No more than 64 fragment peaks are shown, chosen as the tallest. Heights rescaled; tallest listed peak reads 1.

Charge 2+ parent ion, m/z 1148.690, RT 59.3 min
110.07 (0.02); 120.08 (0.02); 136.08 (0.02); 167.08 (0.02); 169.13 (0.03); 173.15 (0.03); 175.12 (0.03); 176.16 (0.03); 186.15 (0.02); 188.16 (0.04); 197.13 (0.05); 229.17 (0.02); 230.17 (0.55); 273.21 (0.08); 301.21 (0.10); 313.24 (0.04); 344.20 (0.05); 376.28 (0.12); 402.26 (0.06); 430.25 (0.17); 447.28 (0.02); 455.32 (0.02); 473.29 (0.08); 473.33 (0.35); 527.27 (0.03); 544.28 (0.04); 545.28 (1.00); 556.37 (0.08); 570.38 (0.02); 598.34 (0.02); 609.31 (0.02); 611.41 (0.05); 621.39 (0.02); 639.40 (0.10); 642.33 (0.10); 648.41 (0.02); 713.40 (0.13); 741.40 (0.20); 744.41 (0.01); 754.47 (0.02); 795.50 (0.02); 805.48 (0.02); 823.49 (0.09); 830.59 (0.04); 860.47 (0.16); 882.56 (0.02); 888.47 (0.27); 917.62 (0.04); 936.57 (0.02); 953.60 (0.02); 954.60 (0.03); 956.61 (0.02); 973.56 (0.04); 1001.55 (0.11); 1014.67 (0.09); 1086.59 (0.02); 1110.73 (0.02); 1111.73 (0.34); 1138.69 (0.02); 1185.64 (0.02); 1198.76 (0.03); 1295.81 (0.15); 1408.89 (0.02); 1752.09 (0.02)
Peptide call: [TMT6plex]-AEDPVFLPSPPSK[TMT6plex]PK[TMT6plex]
Certainty: 99%
PTMs: a TMT 6/10/11-plex tag on the N-terminus, a TMT 6/10/11-plex tag on K13 and a TMT 6/10/11-plex tag on K15; Theoretical neutral mass: 2295.3447 Da; Intensity explained: 85%; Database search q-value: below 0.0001; Measured neutral mass: 2295.365 Da; Order not shown by the fragments: none
Annotated peaks:
* 120.08 = imm F
* 169.13 = PV-CO internal
* 197.13 = PV internal
* 230.17 = intact tag
* 273.21 = a1
* 301.21 = b1
* 344.20 = PVF internal
* 376.28 = y1
* 402.26 = a2
* 430.25 = b2
* 455.32 = y2-H2O
* 473.33 = y2
* 527.27 = b3-H2O
* 545.28 = b3
* 639.40 = y8-H2O²⁺
* 642.33 = b4
* 648.41 = y8²⁺
* 713.40 = a5
* 741.40 = b5
* 823.49 = PSPPSK[TMT6plex] internal
* 830.59 = y3
* 860.47 = a6
* 888.47 = b6
* 917.62 = y4
* 973.56 = a7
* 1001.55 = b7
* 1014.67 = y5
* 1111.73 = y6
* 1185.64 = b9
* 1198.76 = y7
* 1295.81 = y8
* 1408.89 = y9
* 1752.09 = y12

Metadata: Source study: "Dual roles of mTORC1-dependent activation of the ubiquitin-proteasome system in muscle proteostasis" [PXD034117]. The material is from Mus musculus. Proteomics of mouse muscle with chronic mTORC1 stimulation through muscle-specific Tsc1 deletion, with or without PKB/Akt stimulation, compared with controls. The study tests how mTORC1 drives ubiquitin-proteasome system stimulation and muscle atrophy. Conditions of this sample: material: skeletal muscle. The sample was digested using trypsin. Instrument for these spectra: Q Exactive HF.